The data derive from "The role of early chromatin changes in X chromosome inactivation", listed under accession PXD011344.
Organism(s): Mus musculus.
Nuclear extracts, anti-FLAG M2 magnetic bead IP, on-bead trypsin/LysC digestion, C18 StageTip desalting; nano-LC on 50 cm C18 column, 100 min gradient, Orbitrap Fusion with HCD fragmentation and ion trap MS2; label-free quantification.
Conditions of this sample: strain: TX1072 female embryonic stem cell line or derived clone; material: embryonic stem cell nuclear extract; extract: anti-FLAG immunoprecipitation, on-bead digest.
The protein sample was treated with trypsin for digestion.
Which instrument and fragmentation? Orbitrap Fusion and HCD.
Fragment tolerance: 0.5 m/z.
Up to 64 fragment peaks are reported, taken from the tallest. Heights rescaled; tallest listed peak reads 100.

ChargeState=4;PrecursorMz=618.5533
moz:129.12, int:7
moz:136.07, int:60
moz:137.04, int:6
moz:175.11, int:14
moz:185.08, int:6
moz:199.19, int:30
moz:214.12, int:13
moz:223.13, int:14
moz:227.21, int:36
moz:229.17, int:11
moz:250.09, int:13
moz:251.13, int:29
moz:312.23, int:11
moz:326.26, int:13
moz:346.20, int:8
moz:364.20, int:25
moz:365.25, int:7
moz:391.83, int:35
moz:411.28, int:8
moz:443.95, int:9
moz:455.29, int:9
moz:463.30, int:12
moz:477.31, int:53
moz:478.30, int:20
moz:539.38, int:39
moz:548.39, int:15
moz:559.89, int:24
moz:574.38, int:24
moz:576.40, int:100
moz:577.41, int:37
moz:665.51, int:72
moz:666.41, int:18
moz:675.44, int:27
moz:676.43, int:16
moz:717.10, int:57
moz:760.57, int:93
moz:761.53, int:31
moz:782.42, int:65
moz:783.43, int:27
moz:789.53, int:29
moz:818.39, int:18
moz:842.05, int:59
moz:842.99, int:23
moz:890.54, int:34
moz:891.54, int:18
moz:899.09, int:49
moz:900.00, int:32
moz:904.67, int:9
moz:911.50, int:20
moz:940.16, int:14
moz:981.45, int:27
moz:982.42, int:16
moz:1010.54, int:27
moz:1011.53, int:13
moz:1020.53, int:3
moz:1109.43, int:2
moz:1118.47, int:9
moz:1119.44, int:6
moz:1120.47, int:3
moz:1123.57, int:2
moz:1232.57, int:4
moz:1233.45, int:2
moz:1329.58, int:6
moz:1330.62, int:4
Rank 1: HLILVVNYSCPNHYEDYVHR, probability 0.99
Calculated monoisotopic mass: 2470.1852 Da; Mass error: -0.4 ppm; Explained intensity: 61%; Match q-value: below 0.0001; From protein: Probable ATP-dependent RNA helicase DDX46 (Ddx46, Q569Z5); Species: Mus musculus; Measured neutral mass: 2470.184 Da
Peak assignments: 136.07 imm. Y, 175.11 y1, 223.13 a2, 251.13 b2, 312.23 y2, 346.20 b3-18, 364.20 b3, 365.25 b3 iso1, 411.28 y3, 443.95 y10^3+, 477.31 b4, 478.30 b4 iso1, 548.39 a5, 559.89 y8^2+, 574.38 y4, 576.40 b5, 577.41 b5 iso1, 665.51 y10^2+, 675.44 b6, 717.10 y11^2+, 760.57 y12^2+, 789.53 b7, 818.39 y6, 842.05 y13^2+, 899.09 y14^2+, 981.45 y7, 982.42 y7 iso1, 1118.47 y8, 1119.44 y8 iso1, 1232.57 y9, 1233.45 y9 iso1, 1329.58 y10, 1330.62 y10 iso1